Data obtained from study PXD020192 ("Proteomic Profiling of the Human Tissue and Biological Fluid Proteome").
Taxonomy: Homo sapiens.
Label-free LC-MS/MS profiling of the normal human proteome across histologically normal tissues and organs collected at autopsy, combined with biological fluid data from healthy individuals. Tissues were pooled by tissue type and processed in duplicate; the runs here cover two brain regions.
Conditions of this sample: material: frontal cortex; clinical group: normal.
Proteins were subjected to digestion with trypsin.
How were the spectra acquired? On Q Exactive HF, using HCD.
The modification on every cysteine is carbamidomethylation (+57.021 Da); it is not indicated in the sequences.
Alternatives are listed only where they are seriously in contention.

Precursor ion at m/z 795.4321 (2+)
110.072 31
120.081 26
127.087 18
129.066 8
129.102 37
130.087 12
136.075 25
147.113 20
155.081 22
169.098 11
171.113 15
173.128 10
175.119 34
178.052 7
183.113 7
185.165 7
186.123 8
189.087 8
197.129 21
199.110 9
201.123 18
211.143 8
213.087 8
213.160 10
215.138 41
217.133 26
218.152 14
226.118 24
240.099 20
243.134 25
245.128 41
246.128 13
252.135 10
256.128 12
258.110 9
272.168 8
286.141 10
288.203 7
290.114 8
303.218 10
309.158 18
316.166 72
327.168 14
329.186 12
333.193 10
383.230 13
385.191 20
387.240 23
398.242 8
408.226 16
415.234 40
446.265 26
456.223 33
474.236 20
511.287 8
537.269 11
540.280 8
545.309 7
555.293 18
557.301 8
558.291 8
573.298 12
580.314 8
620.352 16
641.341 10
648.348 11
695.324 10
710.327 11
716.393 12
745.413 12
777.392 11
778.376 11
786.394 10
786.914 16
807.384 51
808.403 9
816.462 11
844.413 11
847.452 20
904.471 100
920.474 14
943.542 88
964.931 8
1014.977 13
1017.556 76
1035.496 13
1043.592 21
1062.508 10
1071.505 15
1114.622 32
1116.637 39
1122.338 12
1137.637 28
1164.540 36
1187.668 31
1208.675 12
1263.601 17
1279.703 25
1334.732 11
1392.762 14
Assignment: SAPFAVIGSNTVVEAK (prob. 99%)
Elemental formula: C71H116N18O23
Mass error: +2.2 ppm
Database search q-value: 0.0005
Source protein: Septin-5 (SEPTIN5, Q99719)
Termini: one end was not made by the enzyme
Peak labels: imm. F = 120.08; y1-H2O = 129.10; y1-NH3 = 130.09; y1 = 147.11; y2-NH3 = 201.12; y2 = 218.15; b3 = 256.13; APF internal = 316.17; y3-H2O = 329.19; b4-H2O = 385.19; PFAV internal = 415.23; y4 = 446.27; b5-H2O = 456.22; b5 = 474.24; a6 = 545.31; b6-H2O = 555.29; b6 = 573.30; y14²⁺ = 716.39; parent-NH3²⁺ = 786.91; y8 = 847.45; y9 = 904.47; y10 = 1017.56; y11 = 1116.64; y12 = 1187.67; y13 = 1334.73